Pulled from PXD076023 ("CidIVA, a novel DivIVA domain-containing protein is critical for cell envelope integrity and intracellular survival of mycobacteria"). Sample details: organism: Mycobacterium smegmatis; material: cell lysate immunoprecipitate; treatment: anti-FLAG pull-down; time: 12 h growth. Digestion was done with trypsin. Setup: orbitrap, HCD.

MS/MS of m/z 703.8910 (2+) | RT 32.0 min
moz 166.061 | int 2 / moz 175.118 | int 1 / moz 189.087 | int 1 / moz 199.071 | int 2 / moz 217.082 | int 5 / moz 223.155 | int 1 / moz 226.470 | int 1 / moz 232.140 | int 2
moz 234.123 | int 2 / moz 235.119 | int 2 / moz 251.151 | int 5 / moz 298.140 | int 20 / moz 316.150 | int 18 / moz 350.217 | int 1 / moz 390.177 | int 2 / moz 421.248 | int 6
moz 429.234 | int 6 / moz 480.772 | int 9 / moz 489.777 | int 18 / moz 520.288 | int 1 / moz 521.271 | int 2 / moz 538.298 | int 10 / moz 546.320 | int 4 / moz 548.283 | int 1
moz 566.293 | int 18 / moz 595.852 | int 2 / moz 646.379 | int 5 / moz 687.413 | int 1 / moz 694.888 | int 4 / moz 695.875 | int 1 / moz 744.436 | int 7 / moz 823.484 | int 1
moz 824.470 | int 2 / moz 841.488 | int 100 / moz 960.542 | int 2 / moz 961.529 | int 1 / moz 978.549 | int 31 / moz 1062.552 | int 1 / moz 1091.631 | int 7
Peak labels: 175.118: y1 +R | 232.140: y2 +G | 687.413: y6 | 744.436: y7 +G | 841.488: y8 +P | 421.248: y8^2 | 978.549: y9 +H | 489.777: y9^2 | 1091.631: y10 +I | 546.320: y10^2 | 595.852: y11^2 +V | 646.379: y12^2 +T | 217.082: b2 +DT | 316.150: b3 +V | 429.234: b4 +I | 566.293: b5 +H | 1062.552: b10 | 823.484: y8-H2O | 960.542: y9-H2O | 961.529: y9-NH3 | 480.772: y9-H2O^2 | 199.071: b2-H2O | 298.140: b3-H2O | 548.283: b5-H2O | 189.087: a2 | 538.298: a5 | 694.888: precursor-H2O^2 | 223.155: internal-IH-CO | 235.119: internal-HP | 251.151: internal-IH | 350.217: internal-VIH
Suggested sequence: DTVIHPGTQLLGR (prob. 99%)
Modified residues: none; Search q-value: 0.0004; Order not shown by the fragments: T8-L10